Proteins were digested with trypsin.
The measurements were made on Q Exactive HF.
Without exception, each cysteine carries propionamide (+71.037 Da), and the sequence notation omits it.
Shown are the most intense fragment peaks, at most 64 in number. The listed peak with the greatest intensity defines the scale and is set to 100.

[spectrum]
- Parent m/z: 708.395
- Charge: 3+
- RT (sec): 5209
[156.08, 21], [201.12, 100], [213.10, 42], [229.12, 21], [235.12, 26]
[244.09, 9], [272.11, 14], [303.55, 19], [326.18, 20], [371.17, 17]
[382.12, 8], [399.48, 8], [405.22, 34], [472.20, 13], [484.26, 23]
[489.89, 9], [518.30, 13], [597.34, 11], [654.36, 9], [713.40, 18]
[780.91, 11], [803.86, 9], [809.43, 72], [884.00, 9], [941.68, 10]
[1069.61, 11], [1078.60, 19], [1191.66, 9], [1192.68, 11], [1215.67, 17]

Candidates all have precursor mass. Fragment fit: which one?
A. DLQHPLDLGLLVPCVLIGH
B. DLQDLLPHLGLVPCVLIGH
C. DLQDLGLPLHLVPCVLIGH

DLQDLLPHLGLVPCVLIGH, candidate B.

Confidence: 99%
What each peak is: 156.08 = y1, 201.12 = a2, 213.10 = y2, 229.12 = b2, 235.12 = internal PH, 244.09 = internal QD, 272.11 = internal PC, 326.18 = y3, 371.17 = internal VPC, 405.22 = y7^2+, 472.20 = b4, 484.26 = internal LVPC, 518.30 = internal PHLGL, 597.34 = internal PCVLI, 654.36 = internal PCVLIG, 713.40 = y13^2+, 809.43 = y7, 884.00 = y16^2+, 1078.60 = y10, 1215.67 = b11